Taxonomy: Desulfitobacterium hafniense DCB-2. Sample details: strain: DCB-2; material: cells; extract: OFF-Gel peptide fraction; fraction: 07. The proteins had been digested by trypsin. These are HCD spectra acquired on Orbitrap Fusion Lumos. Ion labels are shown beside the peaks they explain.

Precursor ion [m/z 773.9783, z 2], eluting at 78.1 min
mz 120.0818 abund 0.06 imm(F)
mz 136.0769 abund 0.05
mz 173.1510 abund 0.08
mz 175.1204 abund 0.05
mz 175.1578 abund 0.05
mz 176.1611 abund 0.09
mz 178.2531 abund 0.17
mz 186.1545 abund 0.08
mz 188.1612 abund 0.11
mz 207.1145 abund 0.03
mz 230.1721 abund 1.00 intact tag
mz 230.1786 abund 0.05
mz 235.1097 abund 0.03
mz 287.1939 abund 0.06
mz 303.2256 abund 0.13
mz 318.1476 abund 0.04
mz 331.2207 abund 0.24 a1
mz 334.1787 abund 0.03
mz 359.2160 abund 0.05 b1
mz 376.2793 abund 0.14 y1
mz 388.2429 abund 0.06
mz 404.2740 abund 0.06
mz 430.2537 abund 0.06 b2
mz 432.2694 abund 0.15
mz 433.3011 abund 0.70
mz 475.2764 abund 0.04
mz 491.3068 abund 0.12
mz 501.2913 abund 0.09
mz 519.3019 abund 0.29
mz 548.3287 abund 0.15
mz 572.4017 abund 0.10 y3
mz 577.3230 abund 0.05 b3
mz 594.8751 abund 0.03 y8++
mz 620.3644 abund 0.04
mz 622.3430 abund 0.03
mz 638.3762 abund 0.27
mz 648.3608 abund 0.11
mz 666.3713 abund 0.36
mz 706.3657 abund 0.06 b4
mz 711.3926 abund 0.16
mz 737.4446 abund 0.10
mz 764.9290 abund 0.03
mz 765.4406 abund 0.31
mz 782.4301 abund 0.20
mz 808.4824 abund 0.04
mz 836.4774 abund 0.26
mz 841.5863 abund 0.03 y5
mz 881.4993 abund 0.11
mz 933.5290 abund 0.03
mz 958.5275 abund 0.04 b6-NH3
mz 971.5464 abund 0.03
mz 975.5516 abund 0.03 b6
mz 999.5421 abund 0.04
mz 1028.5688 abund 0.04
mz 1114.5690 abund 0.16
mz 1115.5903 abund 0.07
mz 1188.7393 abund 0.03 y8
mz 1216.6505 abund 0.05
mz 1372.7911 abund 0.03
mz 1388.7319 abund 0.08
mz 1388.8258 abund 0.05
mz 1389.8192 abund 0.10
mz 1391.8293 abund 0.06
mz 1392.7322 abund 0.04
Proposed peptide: (tmt)-EAFELRPVK(tmt) (prob. 90%)
Elemental formula: C66[13C]8H121N15[15N]2O18
Calculated monoisotopic mass: 1545.9285 Da
Share of listed intensity explained: 26%
Cleavages seen: 6 of 8
From protein: Ribonuclease PH (rph, B8FVJ2)
Order not shown by the fragments: L5-R6, P7-V8
Likely also present: (tmt)-TTSFVAYDGK(tmt), charge 2, m/z 773.94; its peaks: b2 432.2694, y2 433.3011, b3 519.3019, y3 548.3287, b4 666.3713, y4 711.3926, b5 765.4406, y5 782.4301, b6 836.4774, y6 881.4993, b7 999.5421, y7 1028.5688, b8 1114.5690, y9 1216.6505